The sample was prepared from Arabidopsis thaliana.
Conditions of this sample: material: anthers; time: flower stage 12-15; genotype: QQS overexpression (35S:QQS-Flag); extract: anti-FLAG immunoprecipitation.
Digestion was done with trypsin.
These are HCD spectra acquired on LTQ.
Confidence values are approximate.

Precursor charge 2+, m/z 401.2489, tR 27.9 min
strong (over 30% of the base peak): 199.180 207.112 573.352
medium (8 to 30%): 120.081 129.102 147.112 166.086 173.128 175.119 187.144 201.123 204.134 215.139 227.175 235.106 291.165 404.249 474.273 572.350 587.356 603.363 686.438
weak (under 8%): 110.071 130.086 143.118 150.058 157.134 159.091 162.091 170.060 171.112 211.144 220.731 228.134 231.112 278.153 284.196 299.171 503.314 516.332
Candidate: TIIPVMK
Conf.: fairly confident, 90%
Competing matches: none
Monoisotopic mass: 800.4830 Da
Residues whose order the peaks leave open: T1-I2, P4-V5
Ions assigned: a2 (187.144), y1-H2O (129.102), y1 (147.112), b2 (215.139), y4 (474.273), y5 (587.356), y1-NH3 (130.086), y2 (278.153)